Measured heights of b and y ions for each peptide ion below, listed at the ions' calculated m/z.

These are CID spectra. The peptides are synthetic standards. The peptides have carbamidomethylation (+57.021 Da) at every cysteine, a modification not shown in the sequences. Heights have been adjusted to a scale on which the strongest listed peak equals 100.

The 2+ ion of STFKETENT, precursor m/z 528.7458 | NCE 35
189.087   23 (b2)
234.108   23 (y2)
363.151   8 (y3)
434.706   15 (y7(2+))
464.250   38 (b4)
469.217   100 (b8(2+))
593.293   31 (b5)
694.341   31 (b6)
721.336   23 (y6)
823.383   69 (b7)
868.405   69 (y7)
937.426   46 (b8)

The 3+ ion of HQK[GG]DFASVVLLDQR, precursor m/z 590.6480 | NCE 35
175.119   6 (y1)
303.178   27 (y2)
312.148   2 (b4(2+))
322.690   2 (y5(2+))
372.224   10 (y6(2+))
385.683   3 (b5(2+))
418.204   42 (y3)
421.201   7 (b6(2+))
421.758   1 (y7(2+))
464.717   5 (b7(2+))
465.274   3 (y8(2+))
500.793   14 (y9(2+))
508.263   9 (b3)
514.251   44 (b8(2+))
531.289   79 (y4)
563.786   100 (b9(2+))
574.327   13 (y10(2+))
620.328   64 (b10(2+))
623.290   6 (b4)
644.373   57 (y5)
676.870   71 (b11(2+))
734.383   31 (b12(2+))
743.441   39 (y6)
752.910   6 (y12(2+))
770.358   5 (b5)
798.412   9 (b13(2+))
816.939   4 (y13(2+))
841.395   6 (b6)
842.509   15 (y7)
928.427   2 (b7)
929.541   5 (y8)
1027.496   6 (b8)

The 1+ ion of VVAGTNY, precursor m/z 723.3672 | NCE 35
296.124   9 (y2)
327.203   5 (b4)
397.172   8 (y3)
428.250   18 (b5)
454.193   16 (y4)
525.230   100 (y5)
542.293   55 (b6)
624.299   3 (y6)

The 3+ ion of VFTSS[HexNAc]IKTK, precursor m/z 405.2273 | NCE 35
247.144   25 (b2)
248.160   5 (y2)
348.192   5 (b3)
376.255   1 (y3)
390.229   2 (y5(2+))
433.745   4 (y6(2+))
484.269   100 (y7(2+))
489.340   2 (y4)
557.803   19 (y8(2+))

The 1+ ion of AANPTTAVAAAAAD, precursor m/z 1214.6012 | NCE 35
455.225   2 (b5)
588.299   1 (y7)
627.310   2 (b7)
726.378   13 (b8)
797.415   20 (b9)
861.431   1 (y10)
868.452   39 (b10)
939.489   84 (b11)
958.484   6 (y11)
1010.527   100 (b12)
1072.527   3 (y12)
1081.564   90 (b13)

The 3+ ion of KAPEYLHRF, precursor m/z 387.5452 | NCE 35
166.086   17 (y1)
200.139   2 (b2)
230.127   11 (y3(2+))
286.669   10 (y4(2+))
295.153   2 (b5(2+))
322.187   7 (y2)
351.695   4 (b6(2+))
368.200   30 (y5(2+))
420.224   1 (b7(2+))
426.235   8 (b4)
432.722   3 (y6(2+))
459.246   49 (y3)
481.248   100 (y7(2+))
498.275   8 (b8(2+))
516.767   55 (y8(2+))
572.330   27 (y4)
589.298   14 (b5)
702.382   1 (b6)
735.394   6 (y5)
864.436   1 (y6)

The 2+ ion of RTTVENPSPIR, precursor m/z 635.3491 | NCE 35
258.156   3 (b2)
285.174   2 (y5(2+))
288.203   1 (y2)
342.195   2 (y6(2+))
351.182   2 (b6(2+))
359.204   2 (b3)
385.256   10 (y3)
399.709   1 (b7(2+))
443.225   1 (b8(2+))
456.251   2 (y8(2+))
458.272   7 (b4)
472.288   4 (y4)
491.751   7 (b9(2+))
506.775   2 (y9(2+))
548.293   3 (b10(2+))
557.299   2 (y10(2+))
569.341   41 (y5)
587.315   78 (b5)
683.383   100 (y6)
701.358   44 (b6)
798.410   4 (b7)
812.426   12 (y7)
885.442   56 (b8)
911.495   11 (y8)
982.495   2 (b9)
1012.542   22 (y9)
1095.579   52 (b10)
1113.590   42 (y10)

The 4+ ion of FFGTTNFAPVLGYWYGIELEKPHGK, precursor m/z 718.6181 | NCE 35
295.144   2 (b2)
540.612   2 (y13(3+))
554.261   2 (b5)
597.314   5 (y15(3+))
635.843   2 (y11(2+))
662.688   72 (y17(3+))
668.304   7 (b6)
686.367   5 (y18(3+))
728.883   4 (y12(2+))
810.414   12 (y13(2+))
815.372   11 (b7)
838.925   63 (y14(2+))
859.776   6 (y23(3+))
886.409   11 (b8)
895.467   12 (y15(2+))
945.001   4 (y16(2+))
993.528   100 (y17(2+))
1029.046   4 (y18(2+))
1082.531   10 (b10)

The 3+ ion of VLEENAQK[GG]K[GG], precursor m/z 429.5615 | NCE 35
213.160   22 (b2)
252.150   2 (y2(2+))
261.156   13 (y1)
316.180   5 (y3(2+))
342.202   5 (b3)
351.698   11 (y4(2+))
408.720   9 (y5(2+))
471.245   4 (b4)
473.241   7 (y6(2+))
503.294   30 (y2)
513.764   3 (b8(2+))
537.762   100 (y7(2+))
585.288   15 (b5)
594.304   22 (y8(2+))
631.352   6 (y3)
656.325   6 (b6)
702.389   1 (y4)
784.384   1 (b7)
816.432   1 (y5)

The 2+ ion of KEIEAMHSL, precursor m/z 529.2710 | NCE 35
219.134   16 (y2)
258.145   5 (b2)
356.193   20 (y3)
371.229   11 (b3)
420.208   70 (b7(2+))
463.724   100 (b8(2+))
487.233   11 (y4)
500.271   11 (b4)
558.270   17 (y5)
571.309   8 (b5)
687.313   17 (y6)
702.349   34 (b6)
800.397   43 (y7)
839.408   35 (b7)
926.440   1 (b8)
929.440   51 (y8)

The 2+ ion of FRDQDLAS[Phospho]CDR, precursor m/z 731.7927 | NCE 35
290.146   2 (y2)
304.177   12 (b2)
331.648   3 (b5(2+))
388.190   1 (b6(2+))
401.152   2 (y6(2+))
419.204   28 (b3)
423.709   3 (b7(2+))
450.177   26 (y3)
458.665   5 (y7(2+))
507.208   1 (b8(2+))
522.694   5 (y8(2+))
547.262   9 (b4)
580.208   1 (y9(2+))
587.223   2 (b9(2+))
617.175   27 (y4)
644.737   4 (b10(2+))
658.258   4 (y10(2+))
662.289   100 (b5)
688.212   17 (y5)
775.373   11 (b6)
801.296   28 (y6)
846.410   13 (b7)
916.323   12 (y7)
1013.409   1 (b8)
1044.382   2 (y8)
1159.409   10 (y9)
1288.466   11 (b10)

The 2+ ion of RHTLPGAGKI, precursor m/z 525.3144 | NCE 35
260.197   4 (y2)
294.167   7 (b2)
317.218   5 (y3)
367.209   1 (b7(2+))
388.255   3 (y4)
395.215   8 (b3)
445.277   2 (y5)
447.264   3 (y9(2+))
459.767   43 (b9(2+))
508.299   100 (b4)
542.330   39 (y6)
605.352   3 (b5)
655.414   4 (y7)
662.373   6 (b6)
733.410   33 (b7)
756.461   3 (y8)
790.432   34 (b8)
893.520   4 (y9)
918.527   3 (b9)